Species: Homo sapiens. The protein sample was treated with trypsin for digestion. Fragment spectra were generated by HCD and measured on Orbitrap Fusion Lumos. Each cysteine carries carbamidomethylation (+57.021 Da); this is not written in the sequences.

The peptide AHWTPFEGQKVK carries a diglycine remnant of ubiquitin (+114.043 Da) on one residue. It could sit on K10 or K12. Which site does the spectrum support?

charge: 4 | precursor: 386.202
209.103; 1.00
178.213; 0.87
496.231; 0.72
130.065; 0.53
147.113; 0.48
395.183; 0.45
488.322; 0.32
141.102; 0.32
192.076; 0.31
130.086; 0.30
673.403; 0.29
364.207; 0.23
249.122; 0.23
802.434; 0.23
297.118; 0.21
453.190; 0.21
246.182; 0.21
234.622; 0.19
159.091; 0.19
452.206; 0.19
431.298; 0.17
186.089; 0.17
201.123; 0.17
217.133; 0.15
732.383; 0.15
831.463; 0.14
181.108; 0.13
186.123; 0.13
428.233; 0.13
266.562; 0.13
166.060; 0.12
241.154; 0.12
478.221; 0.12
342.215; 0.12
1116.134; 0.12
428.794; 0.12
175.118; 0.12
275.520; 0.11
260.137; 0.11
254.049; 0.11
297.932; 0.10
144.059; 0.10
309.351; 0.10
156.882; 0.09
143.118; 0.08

When tested against y1 at 147.113 and y2 at 246.182, the placement at K10 holds and the placement at K12 does not. The answer is K10, corresponding to AHWTPFEGQK(+114.04)VK.

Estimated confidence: high, 99%
What each peak is: 209.10 -> b2; 496.23 -> b4; 147.11 -> y1; 395.18 -> b3; 488.32 -> y3; 130.09 -> y1-NH3; 673.40 -> y5; 802.43 -> y6; 246.18 -> y2; 159.09 -> immonium W; 186.09 -> internal-GQ; 181.11 -> a2; 478.22 -> b4-H2O; 342.22 -> internal-K(+114.04)V